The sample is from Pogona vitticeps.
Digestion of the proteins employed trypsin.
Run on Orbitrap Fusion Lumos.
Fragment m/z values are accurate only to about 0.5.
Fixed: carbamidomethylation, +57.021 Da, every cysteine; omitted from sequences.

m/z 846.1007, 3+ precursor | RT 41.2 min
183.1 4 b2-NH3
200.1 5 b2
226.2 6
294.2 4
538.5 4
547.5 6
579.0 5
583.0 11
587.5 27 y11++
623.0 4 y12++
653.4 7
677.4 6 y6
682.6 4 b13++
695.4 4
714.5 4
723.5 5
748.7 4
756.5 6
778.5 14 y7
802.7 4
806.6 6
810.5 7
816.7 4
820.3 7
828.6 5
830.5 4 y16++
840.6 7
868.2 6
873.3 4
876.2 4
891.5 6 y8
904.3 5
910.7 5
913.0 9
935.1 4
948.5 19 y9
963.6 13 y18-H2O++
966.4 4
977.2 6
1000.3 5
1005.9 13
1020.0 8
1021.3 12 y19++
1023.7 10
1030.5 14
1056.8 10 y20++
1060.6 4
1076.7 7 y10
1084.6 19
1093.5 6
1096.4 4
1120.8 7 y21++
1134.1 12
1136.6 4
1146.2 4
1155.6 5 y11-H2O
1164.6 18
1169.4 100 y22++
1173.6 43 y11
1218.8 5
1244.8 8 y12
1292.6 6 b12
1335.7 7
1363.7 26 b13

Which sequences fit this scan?
AQPQAPRQQESAAPQGLTSSTLNR
Posterior probability: 99%
Also possible: none close

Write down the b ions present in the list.
b2, b12 and b13.

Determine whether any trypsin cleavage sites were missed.
1 (after R7).